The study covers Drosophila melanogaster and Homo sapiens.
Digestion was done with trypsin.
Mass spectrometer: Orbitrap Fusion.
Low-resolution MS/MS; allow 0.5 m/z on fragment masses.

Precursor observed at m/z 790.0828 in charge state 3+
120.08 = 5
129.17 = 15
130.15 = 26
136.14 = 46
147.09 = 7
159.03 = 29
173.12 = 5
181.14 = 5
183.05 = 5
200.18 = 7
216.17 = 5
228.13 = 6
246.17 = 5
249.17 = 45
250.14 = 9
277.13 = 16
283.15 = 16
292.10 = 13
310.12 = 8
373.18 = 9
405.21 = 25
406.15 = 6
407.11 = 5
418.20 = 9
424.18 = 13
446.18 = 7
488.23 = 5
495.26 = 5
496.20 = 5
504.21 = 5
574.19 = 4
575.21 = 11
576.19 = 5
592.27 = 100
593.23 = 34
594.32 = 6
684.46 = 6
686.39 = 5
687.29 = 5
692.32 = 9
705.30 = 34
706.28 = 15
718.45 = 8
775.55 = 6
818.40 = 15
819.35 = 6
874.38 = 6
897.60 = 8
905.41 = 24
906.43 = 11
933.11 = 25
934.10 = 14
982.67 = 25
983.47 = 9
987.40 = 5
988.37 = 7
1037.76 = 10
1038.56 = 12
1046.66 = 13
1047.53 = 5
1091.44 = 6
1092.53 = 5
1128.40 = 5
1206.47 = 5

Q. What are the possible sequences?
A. LYQVATNPFKDWSILPANYK
P(correct): 0.99

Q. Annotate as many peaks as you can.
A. 120.08 [imm. F], 136.14 [imm. Y], 147.09 [y1], 159.03 [imm. W], 249.17 [a2], 277.13 [b2], 292.10 [y2-18], 310.12 [y2], 405.21 [b3], 424.18 [y3], 495.26 [y4], 504.21 [b4], 574.19 [y5-18], 575.21 [b5 or y5-17], 592.27 [y5], 593.23 [y5 13C], 687.29 [y6-18], 705.30 [y6], 706.28 [y6 13C], 818.40 [y7], 819.35 [y7 13C], 897.60 [y15(2+)], 905.41 [y8], 906.43 [y8 13C], 933.11 [y16(2+)], 982.67 [y17(2+)], 1046.66 [y18(2+)], 1091.44 [y9], 1092.53 [y9 13C], 1206.47 [y10]

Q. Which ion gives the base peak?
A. mz=592.27; ion=y5; description=the last 5 residues (PANYK), charge 1+

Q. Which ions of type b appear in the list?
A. b2, b3 and b4.

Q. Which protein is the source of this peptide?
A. Relative of woc, isoform C (row, A0A0B4KER0, Drosophila melanogaster), residues 569 to 588.